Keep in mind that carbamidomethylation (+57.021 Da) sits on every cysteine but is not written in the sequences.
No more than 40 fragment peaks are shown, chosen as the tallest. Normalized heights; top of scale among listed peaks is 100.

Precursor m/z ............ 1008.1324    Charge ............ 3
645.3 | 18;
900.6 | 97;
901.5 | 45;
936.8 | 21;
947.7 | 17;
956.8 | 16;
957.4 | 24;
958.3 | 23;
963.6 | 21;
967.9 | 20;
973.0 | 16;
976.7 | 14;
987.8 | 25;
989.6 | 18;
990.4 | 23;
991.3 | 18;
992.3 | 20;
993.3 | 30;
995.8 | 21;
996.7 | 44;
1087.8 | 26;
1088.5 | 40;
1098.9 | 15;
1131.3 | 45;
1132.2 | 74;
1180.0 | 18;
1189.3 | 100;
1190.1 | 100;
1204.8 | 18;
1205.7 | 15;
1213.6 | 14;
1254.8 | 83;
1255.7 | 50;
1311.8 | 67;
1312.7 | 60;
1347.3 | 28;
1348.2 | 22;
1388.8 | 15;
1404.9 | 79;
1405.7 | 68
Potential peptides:
- NVDANMDSFDIPYDVIWLDIEHTN[Deamidated]GK: 70%
- other: 30%
Precursor neutral mass: 3021.375 Da
Labelled peaks: 645.3 [b6], 957.4 [y16++], 989.6 [b17-H2O++], 1088.5 [y18++], 1132.2 [y19++], 1189.3 [y20++], 1213.6 [y10], 1311.8 [y22++], 1404.9 [y24++]

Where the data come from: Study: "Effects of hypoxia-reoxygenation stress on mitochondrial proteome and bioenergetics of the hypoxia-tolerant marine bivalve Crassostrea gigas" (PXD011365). The sample under study is from Magallana gigas. Sample conditions: material: gill mitochondria; extract: phosphoprotein-enriched mitochondrial proteins. Cleaved with trypsin. The fragment scans are low resolution (about ±0.5 m/z).